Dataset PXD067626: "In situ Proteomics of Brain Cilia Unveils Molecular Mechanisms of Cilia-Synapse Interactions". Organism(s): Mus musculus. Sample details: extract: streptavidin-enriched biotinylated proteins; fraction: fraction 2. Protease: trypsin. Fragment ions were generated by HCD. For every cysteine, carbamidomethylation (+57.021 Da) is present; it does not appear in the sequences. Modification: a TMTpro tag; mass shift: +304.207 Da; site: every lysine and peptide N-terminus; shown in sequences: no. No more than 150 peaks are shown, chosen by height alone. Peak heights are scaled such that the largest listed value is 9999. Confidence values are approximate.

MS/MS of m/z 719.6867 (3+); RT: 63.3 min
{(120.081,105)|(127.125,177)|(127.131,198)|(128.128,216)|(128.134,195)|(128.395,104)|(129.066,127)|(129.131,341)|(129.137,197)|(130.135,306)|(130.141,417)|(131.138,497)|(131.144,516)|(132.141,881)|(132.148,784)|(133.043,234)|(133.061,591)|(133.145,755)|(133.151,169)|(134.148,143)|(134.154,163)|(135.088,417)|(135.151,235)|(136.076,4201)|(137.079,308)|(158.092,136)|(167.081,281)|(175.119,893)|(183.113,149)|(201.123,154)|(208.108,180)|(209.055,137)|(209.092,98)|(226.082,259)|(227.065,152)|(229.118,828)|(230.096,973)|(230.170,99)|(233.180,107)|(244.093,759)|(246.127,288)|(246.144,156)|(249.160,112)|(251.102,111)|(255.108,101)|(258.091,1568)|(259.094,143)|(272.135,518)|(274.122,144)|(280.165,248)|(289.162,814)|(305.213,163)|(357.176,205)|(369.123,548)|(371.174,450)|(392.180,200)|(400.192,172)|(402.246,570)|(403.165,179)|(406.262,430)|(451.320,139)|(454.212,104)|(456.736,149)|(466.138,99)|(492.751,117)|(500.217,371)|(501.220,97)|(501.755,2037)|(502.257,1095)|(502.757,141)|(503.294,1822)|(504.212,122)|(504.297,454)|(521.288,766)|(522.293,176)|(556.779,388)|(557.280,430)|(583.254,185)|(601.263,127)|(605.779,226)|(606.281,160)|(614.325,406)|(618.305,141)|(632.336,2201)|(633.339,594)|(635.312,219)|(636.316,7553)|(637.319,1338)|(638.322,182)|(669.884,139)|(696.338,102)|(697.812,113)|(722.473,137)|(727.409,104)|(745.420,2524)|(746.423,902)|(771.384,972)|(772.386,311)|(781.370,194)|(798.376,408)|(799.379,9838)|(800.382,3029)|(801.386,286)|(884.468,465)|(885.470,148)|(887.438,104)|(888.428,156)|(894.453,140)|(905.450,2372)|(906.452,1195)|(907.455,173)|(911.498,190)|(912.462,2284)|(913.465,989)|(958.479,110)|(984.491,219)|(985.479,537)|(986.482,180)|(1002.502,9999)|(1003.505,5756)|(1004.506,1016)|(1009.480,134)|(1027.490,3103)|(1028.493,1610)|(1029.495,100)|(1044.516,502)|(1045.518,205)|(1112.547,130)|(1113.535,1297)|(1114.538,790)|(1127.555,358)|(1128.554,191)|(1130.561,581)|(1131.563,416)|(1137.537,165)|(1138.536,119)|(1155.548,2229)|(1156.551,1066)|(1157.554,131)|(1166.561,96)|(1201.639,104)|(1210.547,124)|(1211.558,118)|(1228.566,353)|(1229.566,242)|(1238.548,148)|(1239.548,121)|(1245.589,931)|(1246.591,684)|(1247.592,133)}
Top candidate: TDDYLDQPCLETINR
Assignment confidence: 99%
Other contenders: none
Calculated monoisotopic mass: 2156.0380 Da
Mass error: +0.1 ppm
Explained intensity: 92%
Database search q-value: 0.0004
Source protein: Rab GDP dissociation inhibitor alpha (Gdi1, P50396)
Taxon: Mus musculus
Neutral mass: 2156.038 Da
Residues the ladder does not order: none
Annotation: 175.119 -> y1, 289.162 -> y2, 402.246 -> y3, 503.294 -> y4, 632.336 -> y5, 745.420 -> y6, 905.450 -> y7, 1002.502 -> y8, 501.755 -> y8^2+, 1130.561 -> y9, 1245.589 -> y10, 406.262 -> b1, 521.288 -> b2, 636.316 -> b3, 799.379 -> b4, 912.462 -> b5, 1027.490 -> b6, 1155.548 -> b7, 158.092 -> y1-NH3, 272.135 -> y2-NH3, 614.325 -> y5-H2O, 727.409 -> y6-H2O, 887.438 -> y7-H2O, 888.428 -> y7-NH3, 984.491 -> y8-H2O, 985.479 -> y8-NH3, 492.751 -> y8-H2O^2+, 1112.547 -> y9-H2O, 1113.535 -> y9-NH3, 556.779 -> y9-H2O^2+, 1228.566 -> y10-NH3, 618.305 -> b3-H2O, 781.370 -> b4-H2O, 894.453 -> b5-H2O, 1009.480 -> b6-H2O, 1137.537 -> b7-H2O, 771.384 -> a4, 884.468 -> a5, 1127.555 -> a7, 201.123 -> int. LD-CO, 229.118 -> int. LD, 230.096 -> int. PC-CO, 244.093 -> int. DQ, 246.127 -> int. CL-CO, 258.091 -> int. PC, 274.122 -> int. CL, 357.176 -> int. LDQ, 371.174 -> int. PCL, 392.180 -> int. DYL, 403.165 -> int. CLE, 500.217 -> int. PCLE, 504.212 -> int. CLET, 601.263 -> int. PCLET, 133.043 -> immonium C(cam), 136.076 -> immonium Y, 305.213 -> cleaved tag, 127.125 -> reporter ion, 127.131 -> reporter ion, 128.128 -> reporter ion, 128.134 -> reporter ion, 129.131 -> reporter ion, 129.137 -> reporter ion, 130.135 -> reporter ion, 130.141 -> reporter ion, 131.138 -> reporter ion, 131.144 -> reporter ion, 132.141 -> reporter ion, 132.148 -> reporter ion, 133.145 -> reporter ion, 133.151 -> reporter ion, 134.148 -> reporter ion, 134.154 -> reporter ion, 135.151 -> reporter ion, 137.079 -> immonium Y isotope, 259.094 -> int. PC isotope, 501.220 -> int. PCLE isotope, 502.257 -> y8^2+ isotope, 502.757 -> y8^2+ 2nd isotope, 504.297 -> y4 isotope, 522.293 -> b2 isotope, 557.280 -> y9-H2O^2+ isotope, 633.339 -> y5 isotope, 637.319 -> b3 isotope, 638.322 -> b3 2nd isotope, 746.423 -> y6 isotope, 772.386 -> a4 isotope, 800.382 -> b4 isotope, 801.386 -> b4 2nd isotope, 885.470 -> a5 isotope, 906.452 -> y7 isotope, 907.455 -> y7 2nd isotope, 913.465 -> b5 isotope, 986.482 -> y8-NH3 isotope, 1003.505 -> y8 isotope, 1004.506 -> y8 2nd isotope, 1028.493 -> b6 isotope, 1029.495 -> b6 2nd isotope, 1114.538 -> y9-NH3 isotope, 1128.554 -> a7 isotope, 1131.563 -> y9 isotope, 1138.536 -> b7-H2O isotope, 1156.551 -> b7 isotope, 1157.554 -> b7 2nd isotope, 1229.566 -> y10-NH3 isotope, 1246.591 -> y10 isotope, 1247.592 -> y10 2nd isotope